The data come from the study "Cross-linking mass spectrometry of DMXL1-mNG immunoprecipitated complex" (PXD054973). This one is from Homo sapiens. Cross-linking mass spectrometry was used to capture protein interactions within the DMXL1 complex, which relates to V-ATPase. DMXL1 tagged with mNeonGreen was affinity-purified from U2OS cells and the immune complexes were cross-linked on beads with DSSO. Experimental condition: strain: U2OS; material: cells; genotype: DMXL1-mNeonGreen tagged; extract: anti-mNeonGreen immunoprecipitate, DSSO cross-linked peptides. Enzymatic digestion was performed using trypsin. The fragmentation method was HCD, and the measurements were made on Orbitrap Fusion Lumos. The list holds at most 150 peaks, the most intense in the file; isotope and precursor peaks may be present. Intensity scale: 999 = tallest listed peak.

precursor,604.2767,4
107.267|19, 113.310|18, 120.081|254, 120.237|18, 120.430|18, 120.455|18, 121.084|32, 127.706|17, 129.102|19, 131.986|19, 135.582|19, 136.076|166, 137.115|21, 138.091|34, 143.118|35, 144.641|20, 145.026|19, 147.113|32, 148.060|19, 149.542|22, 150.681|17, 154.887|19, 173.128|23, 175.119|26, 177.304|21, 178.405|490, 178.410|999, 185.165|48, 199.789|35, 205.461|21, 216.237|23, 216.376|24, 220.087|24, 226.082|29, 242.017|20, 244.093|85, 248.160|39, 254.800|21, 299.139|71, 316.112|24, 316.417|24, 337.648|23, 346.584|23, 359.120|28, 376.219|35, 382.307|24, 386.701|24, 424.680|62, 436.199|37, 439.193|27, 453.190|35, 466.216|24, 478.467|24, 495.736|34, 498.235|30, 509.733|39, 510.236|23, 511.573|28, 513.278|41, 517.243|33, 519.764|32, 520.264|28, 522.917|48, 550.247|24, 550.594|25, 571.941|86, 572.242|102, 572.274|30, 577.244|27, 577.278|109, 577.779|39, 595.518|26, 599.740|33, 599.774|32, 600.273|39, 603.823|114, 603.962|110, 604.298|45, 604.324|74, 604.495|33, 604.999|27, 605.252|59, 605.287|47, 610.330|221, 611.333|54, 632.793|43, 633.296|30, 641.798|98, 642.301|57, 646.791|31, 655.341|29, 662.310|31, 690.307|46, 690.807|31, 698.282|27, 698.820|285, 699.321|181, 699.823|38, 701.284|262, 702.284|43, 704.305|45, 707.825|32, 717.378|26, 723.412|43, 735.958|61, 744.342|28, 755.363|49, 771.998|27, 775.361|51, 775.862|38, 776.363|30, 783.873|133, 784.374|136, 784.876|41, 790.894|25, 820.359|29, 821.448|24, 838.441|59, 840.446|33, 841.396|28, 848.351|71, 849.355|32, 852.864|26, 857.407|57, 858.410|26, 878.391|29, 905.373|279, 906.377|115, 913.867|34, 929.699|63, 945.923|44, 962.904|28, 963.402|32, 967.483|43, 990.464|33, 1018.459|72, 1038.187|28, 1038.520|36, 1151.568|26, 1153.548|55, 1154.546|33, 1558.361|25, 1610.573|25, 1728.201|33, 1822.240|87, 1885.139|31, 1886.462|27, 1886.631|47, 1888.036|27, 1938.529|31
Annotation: 147.113 -> y(1), 248.160 -> y(2), 376.219 -> y(3), 513.278 -> y(4), 610.330 -> y(5), 723.412 -> y(6), 838.441 -> y(7), 967.483 -> y(8), 519.764 -> y(9)++, 1153.548 -> y(10), 577.278 -> y(10)++, 641.798 -> y(11)++, 698.820 -> y(12)++, 466.216 -> y(12)+++, 755.363 -> y(13)++, 783.873 -> y(14)++, 522.917 -> y(14)+++, 857.407 -> y(15)++, 571.941 -> y(15)+++, 572.242 -> b(5), 701.284 -> b(6), 848.351 -> b(7), 424.680 -> b(7)++, 905.373 -> b(8), 453.190 -> b(8)++, 1018.459 -> b(9), 509.733 -> b(9)++, 129.102 -> y(1)-H2O, 632.793 -> y(11)-H2O++, 690.307 -> y(12)-NH3++, 775.361 -> y(14)-NH3++, 820.359 -> a(7), 990.464 -> a(9), 599.774 -> parent-H2O++++, 226.082 -> internal NE-H2O, 244.093 -> internal NE, 316.112 -> internal EDA, 359.120 -> internal NED, 120.081 -> imm. F, 510.236 -> b(9)++ isotope, 520.264 -> y(9)++ isotope, 572.274 -> y(15)+++ isotope, 577.779 -> y(10)++ isotope, 611.333 -> y(5) isotope, 633.296 -> y(11)-H2O++ isotope, 642.301 -> y(11)++ isotope, 690.807 -> y(12)-NH3++ isotope, 699.321 -> y(12)++ isotope, 699.823 -> y(12)++ 2nd isotope, 702.284 -> b(6) isotope, 775.862 -> y(14)-NH3++ isotope, 776.363 -> y(14)-NH3++ 2nd isotope, 784.374 -> y(14)++ isotope, 784.876 -> y(14)++ 2nd isotope, 849.355 -> b(7) isotope, 906.377 -> b(8) isotope, 1154.546 -> y(10) isotope
First choice: GRNEDEFGLNEDAEDLPHQTK [firm]
Molecular formula: C100H152N30O40; Calculated monoisotopic mass: 2413.0782 Da; Bonds covered: 16 of 20; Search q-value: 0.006; Protein match: DmX-like protein 1 (DMXL1, Q9Y485); Location: 2088-2108; Taxon: Homo sapiens; Observed mass: 2413.078 Da; Termini: one end was not made by the enzyme; Order not fixed by the main ion series: G1-D5